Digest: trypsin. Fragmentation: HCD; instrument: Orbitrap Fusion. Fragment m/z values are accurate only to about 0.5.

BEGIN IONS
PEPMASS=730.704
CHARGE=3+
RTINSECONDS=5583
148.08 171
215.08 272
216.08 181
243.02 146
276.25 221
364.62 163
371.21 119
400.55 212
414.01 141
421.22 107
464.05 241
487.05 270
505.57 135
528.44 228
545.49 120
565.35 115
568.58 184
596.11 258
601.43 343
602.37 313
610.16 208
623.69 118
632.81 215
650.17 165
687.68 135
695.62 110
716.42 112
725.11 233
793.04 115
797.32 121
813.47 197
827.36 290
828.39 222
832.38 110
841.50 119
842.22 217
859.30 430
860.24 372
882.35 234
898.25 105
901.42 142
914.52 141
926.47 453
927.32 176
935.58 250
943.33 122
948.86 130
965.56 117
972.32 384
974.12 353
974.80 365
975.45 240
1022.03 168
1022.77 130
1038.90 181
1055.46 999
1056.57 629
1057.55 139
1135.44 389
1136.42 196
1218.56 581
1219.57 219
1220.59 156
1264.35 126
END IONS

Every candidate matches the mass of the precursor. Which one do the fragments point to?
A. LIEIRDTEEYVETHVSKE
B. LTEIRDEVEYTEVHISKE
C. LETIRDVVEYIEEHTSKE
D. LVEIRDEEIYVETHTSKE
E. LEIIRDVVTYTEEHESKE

It's C: LETIRDVVEYIEEHTSKE.

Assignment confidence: 0.99
Ions assigned:
y1: 148.08
y7: 859.30
y8: 972.32
y9: 1135.44
y10: 1264.35
y10(2+): 632.81
y16(2+): 974.80
y16(3+): 650.17
y17(2+): 1038.90
b2: 243.02
b6(2+): 364.62
b7: 827.36
b8: 926.47
b9: 1055.46
b9(2+): 528.44
b10: 1218.56
b15(2+): 914.52
b17(2+): 1022.03
y16-18(2+): 965.56
b16-18(2+): 948.86
a2: 215.08
y4 or b8(2+): 464.05
b8+i: 927.32
b9+i: 1056.57
y9+i: 1136.42
b10+i: 1219.57